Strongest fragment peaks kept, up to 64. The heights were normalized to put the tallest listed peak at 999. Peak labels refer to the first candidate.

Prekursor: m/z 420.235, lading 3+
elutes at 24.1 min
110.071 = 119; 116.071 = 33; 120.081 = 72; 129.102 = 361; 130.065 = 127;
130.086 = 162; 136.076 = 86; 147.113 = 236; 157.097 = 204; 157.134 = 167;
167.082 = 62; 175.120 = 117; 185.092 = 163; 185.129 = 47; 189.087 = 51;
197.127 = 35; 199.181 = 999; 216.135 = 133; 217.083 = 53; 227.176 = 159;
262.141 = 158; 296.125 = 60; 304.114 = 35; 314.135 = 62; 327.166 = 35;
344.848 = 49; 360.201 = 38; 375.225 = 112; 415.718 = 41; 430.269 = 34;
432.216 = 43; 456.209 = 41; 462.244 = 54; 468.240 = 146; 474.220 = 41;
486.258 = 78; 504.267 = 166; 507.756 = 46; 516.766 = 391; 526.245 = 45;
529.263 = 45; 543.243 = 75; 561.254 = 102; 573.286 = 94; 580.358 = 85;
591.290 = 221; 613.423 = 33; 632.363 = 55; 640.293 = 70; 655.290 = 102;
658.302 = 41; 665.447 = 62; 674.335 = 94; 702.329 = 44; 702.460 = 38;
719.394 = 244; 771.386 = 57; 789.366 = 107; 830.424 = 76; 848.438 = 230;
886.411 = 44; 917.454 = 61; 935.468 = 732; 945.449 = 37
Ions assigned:
147.113 → y1 +K
262.141 → y2 +D
375.225 → y3 +L
504.267 → y4 +E
632.363 → y5 +K
719.394 → y6 +S
360.201 → y6²⁺
848.438 → y7 +E
935.468 → y8 +S
468.240 → y8²⁺
516.766 → y9²⁺ +P
344.848 → y9³⁺
227.176 → b2 +LI
129.102 → y1-H2O
130.086 → y1-NH3
486.258 → y4-H2O
830.424 → y7-H2O
415.718 → y7-H2O²⁺
917.454 → y8-H2O
507.756 → y9-H2O²⁺
199.181 → a2
157.097 → internal-PS-CO
167.082 → internal-PS-H2O
185.092 → internal-PS
189.087 → internal-SE-CO
216.135 → internal-SK
217.083 → internal-SE
296.125 → internal-PSE-H2O
304.114 → internal-SES
314.135 → internal-PSE
474.220 → internal-ESKE
529.263 → internal-PSESK
658.302 → internal-PSESKE
Putative IDs:
* LIPSESKELDK 99%
Elemental formula: C55H95N13O20
Calculated mass: 1257.6816 Da
Explained intensity: 70%
Backbone bonds with an ion: 9 of 10
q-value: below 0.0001
From protein: Eukaryotic porin, putative (TGME49_218280, A0A125YIH2)
Species: Toxoplasma gondii
Measured neutral mass: 1257.683 Da

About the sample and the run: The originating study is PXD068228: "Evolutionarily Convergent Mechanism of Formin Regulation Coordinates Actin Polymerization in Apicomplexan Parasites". The sample is from Toxoplasma gondii ME49. Conditions of this sample: strain: ME49; extract: in-gel tryptic digest. Digest: trypsin. Run on Orbitrap Eclipse.